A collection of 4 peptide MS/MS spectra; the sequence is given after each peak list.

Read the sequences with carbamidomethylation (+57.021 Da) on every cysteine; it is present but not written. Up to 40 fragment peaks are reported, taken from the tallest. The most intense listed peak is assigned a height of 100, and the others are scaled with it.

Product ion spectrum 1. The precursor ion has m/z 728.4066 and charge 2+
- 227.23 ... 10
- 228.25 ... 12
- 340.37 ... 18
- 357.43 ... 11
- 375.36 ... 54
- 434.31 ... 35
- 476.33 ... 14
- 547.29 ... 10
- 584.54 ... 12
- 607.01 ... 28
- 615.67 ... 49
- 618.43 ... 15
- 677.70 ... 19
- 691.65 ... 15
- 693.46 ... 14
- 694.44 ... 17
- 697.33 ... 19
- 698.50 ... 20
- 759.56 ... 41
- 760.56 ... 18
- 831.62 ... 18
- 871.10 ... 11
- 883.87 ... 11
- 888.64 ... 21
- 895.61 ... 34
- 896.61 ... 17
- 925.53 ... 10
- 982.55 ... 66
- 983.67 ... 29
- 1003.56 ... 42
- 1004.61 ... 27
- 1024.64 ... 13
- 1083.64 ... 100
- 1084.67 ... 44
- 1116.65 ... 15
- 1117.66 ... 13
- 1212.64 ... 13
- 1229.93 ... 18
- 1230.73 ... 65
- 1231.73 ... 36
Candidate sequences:
1. LILLDEPTSALDR - almost certain, 99%
Modifications: none
Calculated mass: 1454.7981 Da
Bonds covered: 7 of 12
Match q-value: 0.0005
Fragment matches: y7 (759.56), y8 (888.64), y9 (1003.56), y10 (1116.65), y11 (1229.93), y11++ (615.67), b2 (227.23), b3 (340.37), b6 (697.33), b8 (895.61), b9 (982.55), y11-NH3 (1212.64), y7 iso1 (760.56), b8 iso1 (896.61), b9 iso1 (983.67), y9 iso1 (1004.61), y10 iso1 (1117.66)

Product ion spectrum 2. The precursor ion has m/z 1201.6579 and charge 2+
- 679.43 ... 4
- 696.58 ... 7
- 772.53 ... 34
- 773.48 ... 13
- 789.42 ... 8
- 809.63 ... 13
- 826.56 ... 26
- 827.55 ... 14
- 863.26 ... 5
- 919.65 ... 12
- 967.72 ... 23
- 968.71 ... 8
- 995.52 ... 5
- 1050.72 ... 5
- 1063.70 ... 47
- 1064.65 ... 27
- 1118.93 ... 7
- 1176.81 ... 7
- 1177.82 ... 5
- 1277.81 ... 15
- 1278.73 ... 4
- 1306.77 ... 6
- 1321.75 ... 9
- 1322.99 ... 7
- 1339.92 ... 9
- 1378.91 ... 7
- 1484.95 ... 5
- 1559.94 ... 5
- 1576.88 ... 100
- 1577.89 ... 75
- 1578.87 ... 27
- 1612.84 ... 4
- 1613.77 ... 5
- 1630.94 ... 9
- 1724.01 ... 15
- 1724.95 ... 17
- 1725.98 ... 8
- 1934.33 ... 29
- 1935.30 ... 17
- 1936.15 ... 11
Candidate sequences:
1. AGLNLPLFPTTTIGSFPQTASIR - highly likely, 90%
Modifications: none
Calculated mass: 2401.3005 Da
Bonds covered: 8 of 22
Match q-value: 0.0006
Fragment matches: y7 (772.53), y8 (919.65), y10 (1063.70), y11 (1176.81), y12 (1277.81), y15 (1576.88), y15++ (789.42), y16 (1724.01), y18 (1934.33), y18++ (967.72), b7 (679.43), b8 (826.56), b13 (1339.92), b16 (1630.94), y15-NH3 (1559.94), b8-NH3 (809.63), b13-H2O (1321.75), b16-H2O (1612.84), y7 iso1 (773.48), b8 iso1 (827.55), y10 iso1 (1064.65), y11 iso1 (1177.82), y12 iso1 (1278.73), y15 iso1 (1577.89), y16 iso1 (1724.95), y18 iso1 (1935.30)

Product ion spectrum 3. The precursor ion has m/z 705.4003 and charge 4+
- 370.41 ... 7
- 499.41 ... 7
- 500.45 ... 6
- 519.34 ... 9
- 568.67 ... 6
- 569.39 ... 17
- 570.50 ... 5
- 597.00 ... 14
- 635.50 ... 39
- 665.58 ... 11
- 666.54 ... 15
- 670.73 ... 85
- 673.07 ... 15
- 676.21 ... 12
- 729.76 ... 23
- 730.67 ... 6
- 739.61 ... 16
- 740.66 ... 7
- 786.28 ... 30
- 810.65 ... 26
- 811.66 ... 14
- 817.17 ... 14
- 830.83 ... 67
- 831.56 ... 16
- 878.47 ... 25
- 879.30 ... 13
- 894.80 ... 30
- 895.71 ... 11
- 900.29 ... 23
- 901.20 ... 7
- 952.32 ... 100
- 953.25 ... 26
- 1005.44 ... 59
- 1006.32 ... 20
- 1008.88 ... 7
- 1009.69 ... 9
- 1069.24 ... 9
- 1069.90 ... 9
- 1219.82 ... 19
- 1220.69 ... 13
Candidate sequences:
1. RVEALIGAPIDIISTGPDRNETIVLR - highly likely, 90%
Modifications: none
Calculated mass: 2817.5712 Da
Bonds covered: 9 of 25
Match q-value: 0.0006
Fragment matches: y11++ (635.50), y13++ (729.76), y14++ (786.28), y16++ (900.29), y18++ (1005.44), y18+++ (670.73), y20++ (1069.24), b5 (569.39), b7 (739.61), b8 (810.65), b11++ (568.67), b6-NH3 (665.58), b5 iso1 (570.50), b7 iso1 (740.66), b8 iso1 (811.66)

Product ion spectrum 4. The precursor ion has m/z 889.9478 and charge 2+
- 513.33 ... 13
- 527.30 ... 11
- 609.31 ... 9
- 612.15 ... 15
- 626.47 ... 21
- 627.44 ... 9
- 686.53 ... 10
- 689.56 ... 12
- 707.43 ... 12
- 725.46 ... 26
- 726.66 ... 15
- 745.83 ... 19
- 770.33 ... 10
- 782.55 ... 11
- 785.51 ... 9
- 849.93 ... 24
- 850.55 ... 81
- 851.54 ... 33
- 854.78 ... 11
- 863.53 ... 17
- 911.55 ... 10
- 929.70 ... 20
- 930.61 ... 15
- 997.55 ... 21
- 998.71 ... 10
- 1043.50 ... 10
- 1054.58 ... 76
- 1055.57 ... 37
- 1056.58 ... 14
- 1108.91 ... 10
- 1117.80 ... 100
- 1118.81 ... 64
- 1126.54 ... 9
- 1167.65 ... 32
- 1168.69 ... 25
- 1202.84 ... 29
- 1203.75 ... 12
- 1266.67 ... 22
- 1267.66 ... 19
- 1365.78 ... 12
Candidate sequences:
1. DQGLVVLGFPCNQFGK - highly likely, 90%
Modifications: only the fixed ones
Calculated mass: 1777.8821 Da
Bonds covered: 6 of 15
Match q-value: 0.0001
Fragment matches: y7 (850.55), y8 (997.55), y9 (1054.58), y10 (1167.65), y11 (1266.67), y12 (1365.78), b5 (513.33), b7 (725.46), b8 (782.55), b9 (929.70), b7-H2O (707.43), b9-H2O (911.55), b7 iso1 (726.66), y7 iso1 (851.54), b9 iso1 (930.61), y8 iso1 (998.71), y9 iso1 (1055.57), y11 iso1 (1267.66)

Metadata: The peptides result from digestion with trypsin. The instrument used was LTQ Orbitrap Velos. Fragment masses are of low resolution, good to about 0.5 m/z.